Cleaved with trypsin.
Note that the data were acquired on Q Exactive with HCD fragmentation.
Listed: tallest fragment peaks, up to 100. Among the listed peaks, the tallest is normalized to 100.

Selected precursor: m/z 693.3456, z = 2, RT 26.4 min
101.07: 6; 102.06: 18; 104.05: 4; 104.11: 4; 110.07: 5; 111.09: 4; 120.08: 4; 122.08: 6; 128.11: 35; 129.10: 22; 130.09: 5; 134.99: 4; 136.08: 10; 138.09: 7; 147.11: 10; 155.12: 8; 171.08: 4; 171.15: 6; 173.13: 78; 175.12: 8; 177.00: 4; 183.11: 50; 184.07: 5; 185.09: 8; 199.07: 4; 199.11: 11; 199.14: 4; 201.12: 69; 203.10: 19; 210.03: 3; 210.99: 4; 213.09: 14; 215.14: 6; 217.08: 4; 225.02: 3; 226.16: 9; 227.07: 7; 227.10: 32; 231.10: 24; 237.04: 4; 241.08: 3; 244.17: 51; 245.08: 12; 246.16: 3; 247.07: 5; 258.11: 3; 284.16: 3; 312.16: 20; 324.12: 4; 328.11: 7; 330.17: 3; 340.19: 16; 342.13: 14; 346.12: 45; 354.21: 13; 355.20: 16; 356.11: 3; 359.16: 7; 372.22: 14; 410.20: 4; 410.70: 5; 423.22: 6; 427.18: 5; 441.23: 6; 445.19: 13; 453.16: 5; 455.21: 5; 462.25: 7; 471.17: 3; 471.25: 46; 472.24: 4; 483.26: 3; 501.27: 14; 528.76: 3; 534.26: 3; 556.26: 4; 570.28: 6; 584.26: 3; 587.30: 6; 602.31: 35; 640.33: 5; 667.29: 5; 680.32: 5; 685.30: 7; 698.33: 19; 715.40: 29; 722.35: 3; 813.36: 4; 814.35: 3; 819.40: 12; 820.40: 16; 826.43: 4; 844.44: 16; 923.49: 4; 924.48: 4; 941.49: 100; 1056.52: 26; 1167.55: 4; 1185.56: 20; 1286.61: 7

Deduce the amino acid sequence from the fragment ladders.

Given a precursor m/z of 693.3456 and a charge of 2+, the neutral mass equals 1384.677 Da.

y fragments, read from the C-terminus, starting with one water and one proton (19.018):
y1 147.11: +128.09 = K
y2 244.17: +97.06 = P
y3 372.22: +128.05 = Q
y4 501.27: +129.05 = E
y5 602.31: +101.04 = T
y6 715.40: +113.09 = L/I
y7 844.44: +129.04 = E
y8 941.49: +97.05 = P
y9 1056.52: +115.03 = D
y10 1185.56: +129.04 = E
y11 1286.61: +101.05 = T
The last y ion falls 99.07 short of MH+, which corresponds to V

From the N-terminus, the b series, with one proton (1.007) as its origin:
b2 201.12: +200.11 = a gap that could be L/I + S, or T + V
b3 330.17: +129.05 = E
b4 445.19: +115.02 = D

The matched peptide is VTEDPELTEQPK, calculated mass 1384.672 Da. The steps do not tell L from I, so the letters chosen there are not shown by the ladders.

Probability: 99%
Marked peaks:
imm. Q 101.07
imm. E 102.06
y1-18 129.10
y1-17 130.09
y1 147.11
a2 173.13
b2-18 183.11
internal-DP-28 185.09
internal-PE-28 199.11
b2 201.12
internal-TE-28 203.10
internal-DP 213.09
internal-LT 215.14
internal-ED-28 217.08
y2-18 226.16
internal-ED-18 227.07
internal-PE 227.10
internal-TE 231.10
y2 244.17
internal-ED 245.08
internal-EQ 258.11
b3-18 312.16
internal-EDP-18 324.12
internal-TED-18 328.11
b3 330.17
internal-PEL 340.19
internal-EDP 342.13
internal-TED 346.12
y3-18 354.21
y3-17 355.20
internal-TEQ 359.16
y3 372.22
b4-18 427.18
internal-PELT 441.23
b4 445.19
internal-DPEL 455.21
y8-18(2+) 462.25
internal-EDPE 471.17
y8(2+) 471.25
internal-LTEQ 472.24
y4-18 483.26
y4 501.27
y9(2+) 528.76
internal-PELTE 570.28
y5 602.31
internal-PELTEQ 698.33
y6 715.40
y7-18 826.43
y7 844.44
y8-18 923.49
y8 941.49
y9 1056.52
y10-18 1167.55
y10 1185.56
y11 1286.61